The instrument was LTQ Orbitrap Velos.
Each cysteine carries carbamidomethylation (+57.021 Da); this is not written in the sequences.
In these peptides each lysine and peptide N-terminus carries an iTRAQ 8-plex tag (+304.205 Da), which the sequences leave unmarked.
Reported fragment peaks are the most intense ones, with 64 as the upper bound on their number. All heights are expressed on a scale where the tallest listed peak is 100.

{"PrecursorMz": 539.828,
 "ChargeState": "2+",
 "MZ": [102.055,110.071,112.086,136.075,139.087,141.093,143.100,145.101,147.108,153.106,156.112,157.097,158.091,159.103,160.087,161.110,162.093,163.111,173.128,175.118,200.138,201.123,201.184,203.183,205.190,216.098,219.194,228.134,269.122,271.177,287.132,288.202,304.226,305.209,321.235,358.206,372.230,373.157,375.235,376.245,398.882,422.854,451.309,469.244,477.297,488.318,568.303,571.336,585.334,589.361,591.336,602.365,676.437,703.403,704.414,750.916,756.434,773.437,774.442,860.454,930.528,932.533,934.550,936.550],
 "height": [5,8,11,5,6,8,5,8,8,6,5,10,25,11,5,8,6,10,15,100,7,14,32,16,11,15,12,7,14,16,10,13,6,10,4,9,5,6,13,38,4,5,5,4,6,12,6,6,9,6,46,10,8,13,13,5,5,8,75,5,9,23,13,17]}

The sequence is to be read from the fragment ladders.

A neutral mass of 1077.641 Da follows from the precursor at m/z 539.828 with charge 2+.

y ladder, starting at 19.018 for water plus a proton, read from the C-terminus:
y1 175.118: +156.100 = R
y2 288.202: +113.084 = L/I
y3 375.235: +87.033 = S
y4 488.318: +113.083 = L/I
y5 602.365: +114.047 = N
y6 703.403: +101.038 = T
Between the last y ion and the whole peptide (MH+): 375.25 = A with the terminal +304.21

b ions in order from the N-terminus, measured from a proton (1.007):
b1 376.245: +375.238 = A with the terminal +304.21
b2 477.297: +101.052 = T
b3 591.336: +114.039 = N
b4 704.414: +113.078 = L/I
Spacing between the final b ion and MH+ minus water: 356.22 = a stretch of undetermined residues

The assignment is ATNLSLR, and calculation gives its mass as 1077.645 Da. The masses do not tell L from I, so that choice is not read from the ladders.

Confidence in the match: 99%
Marked peaks:
112.09: imm(R-NH3)
158.09: y(1)-NH3
173.13: LS-CO internal
175.12: y(1)
200.14: NL-CO internal
201.12: LS internal
216.10: TN internal
228.13: NL internal
271.18: y(2)-NH3
288.20: y(2)
305.21: intact tag
358.21: y(3)-NH3
375.24: y(3)
376.25: b(1)
477.30: b(2)
488.32: y(4)
585.33: y(5)-NH3
591.34: b(3)
602.37: y(5)
703.40: y(6)
704.41: b(4)
773.44: b(5)-H2O
774.44: b(5)-NH3